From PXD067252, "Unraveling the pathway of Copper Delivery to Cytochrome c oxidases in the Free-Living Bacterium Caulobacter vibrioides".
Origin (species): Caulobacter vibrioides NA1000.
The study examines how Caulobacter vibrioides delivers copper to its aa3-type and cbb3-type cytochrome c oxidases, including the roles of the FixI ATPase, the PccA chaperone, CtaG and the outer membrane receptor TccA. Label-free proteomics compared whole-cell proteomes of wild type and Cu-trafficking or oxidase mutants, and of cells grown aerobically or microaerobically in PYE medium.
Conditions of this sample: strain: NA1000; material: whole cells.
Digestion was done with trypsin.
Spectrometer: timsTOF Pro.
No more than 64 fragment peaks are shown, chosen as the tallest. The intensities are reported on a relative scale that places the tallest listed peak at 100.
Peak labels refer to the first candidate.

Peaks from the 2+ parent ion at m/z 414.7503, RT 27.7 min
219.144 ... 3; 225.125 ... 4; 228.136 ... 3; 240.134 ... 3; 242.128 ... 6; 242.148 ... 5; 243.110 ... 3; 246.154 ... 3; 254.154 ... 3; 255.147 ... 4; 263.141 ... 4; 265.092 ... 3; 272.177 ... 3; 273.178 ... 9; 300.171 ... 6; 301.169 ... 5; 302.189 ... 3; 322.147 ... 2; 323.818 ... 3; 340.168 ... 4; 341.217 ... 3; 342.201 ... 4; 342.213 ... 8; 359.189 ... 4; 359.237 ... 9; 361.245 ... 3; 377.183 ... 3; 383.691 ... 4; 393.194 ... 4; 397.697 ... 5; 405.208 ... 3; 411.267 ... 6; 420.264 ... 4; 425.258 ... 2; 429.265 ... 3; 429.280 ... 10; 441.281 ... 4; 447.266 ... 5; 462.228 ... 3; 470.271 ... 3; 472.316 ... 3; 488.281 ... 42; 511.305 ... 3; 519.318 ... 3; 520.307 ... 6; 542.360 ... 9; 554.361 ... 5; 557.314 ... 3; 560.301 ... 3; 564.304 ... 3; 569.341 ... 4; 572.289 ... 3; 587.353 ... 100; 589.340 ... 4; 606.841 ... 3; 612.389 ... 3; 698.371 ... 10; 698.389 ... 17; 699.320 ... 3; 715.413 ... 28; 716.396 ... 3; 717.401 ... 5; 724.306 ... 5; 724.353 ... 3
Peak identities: y2 +AR = 246.154, y3 +L = 359.237, y4 +E = 488.281, y5 +V = 587.353, y6 +Q = 715.413, b2 +LQ = 242.148, b3 +V = 341.217, y3-NH3 = 342.213, y4-H2O = 470.271, y5-H2O = 569.341, y6-NH3 = 698.389, b2-NH3 = 225.125, int QV = 228.136, int VEL = 342.201
Best match: LQVELAR, 99%
Formula: C36H65N11O11
Matched intensity: 53%
Source protein: GTPase HflX (hflX, A0A0H3C7H6)
Protein positions: 137-143
Taxon: Caulobacter vibrioides
Neutral mass: 827.486 Da
Order not fixed by the main ion series: A6-R7